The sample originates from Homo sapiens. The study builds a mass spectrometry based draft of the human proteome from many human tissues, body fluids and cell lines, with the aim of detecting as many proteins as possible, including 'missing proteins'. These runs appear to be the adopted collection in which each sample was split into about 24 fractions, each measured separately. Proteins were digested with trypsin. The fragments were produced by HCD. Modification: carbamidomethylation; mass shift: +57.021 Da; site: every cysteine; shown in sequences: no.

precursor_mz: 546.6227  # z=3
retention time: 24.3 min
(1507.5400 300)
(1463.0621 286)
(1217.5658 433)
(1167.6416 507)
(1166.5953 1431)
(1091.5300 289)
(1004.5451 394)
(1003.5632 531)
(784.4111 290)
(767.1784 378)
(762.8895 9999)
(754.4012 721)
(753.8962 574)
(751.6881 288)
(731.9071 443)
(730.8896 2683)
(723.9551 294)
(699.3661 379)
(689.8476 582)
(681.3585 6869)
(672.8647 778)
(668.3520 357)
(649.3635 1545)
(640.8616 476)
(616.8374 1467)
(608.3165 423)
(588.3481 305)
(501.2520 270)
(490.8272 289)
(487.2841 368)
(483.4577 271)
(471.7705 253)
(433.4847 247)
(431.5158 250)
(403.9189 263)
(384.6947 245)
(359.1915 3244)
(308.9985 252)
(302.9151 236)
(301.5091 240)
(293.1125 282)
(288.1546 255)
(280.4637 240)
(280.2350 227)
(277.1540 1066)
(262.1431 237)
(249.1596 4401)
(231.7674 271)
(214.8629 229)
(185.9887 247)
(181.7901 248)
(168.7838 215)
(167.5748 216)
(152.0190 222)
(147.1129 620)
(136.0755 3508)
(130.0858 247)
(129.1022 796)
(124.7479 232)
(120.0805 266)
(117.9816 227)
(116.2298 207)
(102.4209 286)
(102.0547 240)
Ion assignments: y1 +K = 147.1129; y2 +D = 262.1431; y3 +P = 359.1915; y4 +K = 487.2841; y10++ = 616.8374; y11++ +E = 681.3585; y12++ +Y = 762.8895; b2 +IY = 277.1540; y1-H2O = 129.1022; y1-NH3 = 130.0858; y6-H2O = 699.3661; y11-CH4SO++ = 649.3635; y12-CH4SO++ = 730.8896; a2 = 249.1596; int YE = 293.1125; Imm-E = 102.0547; Imm-Y = 136.0755
Interpretation: IYELRVM(ox)ETKPDK 99%
Calculated mass: 1636.8494 Da | Error: -1.9 ppm | Backbone bonds with an ion: 7 of 12 | From protein: Ubiquitin recognition factor in ER-associated degradation protein 1 (UFD1, Q92890) | Location: 166-178 | Observed mass: 1636.846 Da | Stretches of unproven order: L4-T9